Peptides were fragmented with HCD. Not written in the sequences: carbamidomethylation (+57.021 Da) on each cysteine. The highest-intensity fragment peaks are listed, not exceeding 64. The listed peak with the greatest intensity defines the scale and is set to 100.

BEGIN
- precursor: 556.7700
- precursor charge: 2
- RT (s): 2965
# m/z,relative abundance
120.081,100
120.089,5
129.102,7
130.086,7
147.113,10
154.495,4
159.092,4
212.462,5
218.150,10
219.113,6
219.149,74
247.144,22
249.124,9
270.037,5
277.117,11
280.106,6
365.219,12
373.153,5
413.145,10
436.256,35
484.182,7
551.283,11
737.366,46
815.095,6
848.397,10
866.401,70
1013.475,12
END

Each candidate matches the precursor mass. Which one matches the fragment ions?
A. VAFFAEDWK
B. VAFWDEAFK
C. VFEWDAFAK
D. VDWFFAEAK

C
The matched b and y ions number 2 for A, 3 for B, 9 for C and 3 for D.

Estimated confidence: high, 90%
Peaks accounted for:
147.113 → y1
218.150 → y2
365.219 → y3
436.256 → y4
551.283 → y5
737.366 → y6
866.401 → y7
1013.475 → y8
247.144 → b2
129.102 → y1-H2O
130.086 → y1-NH3
848.397 → y7-H2O
219.149 → a2
219.113 → internal-AF
249.124 → internal-FE-CO
277.117 → internal-FE
373.153 → internal-WDA
120.081 → imm F
159.092 → imm W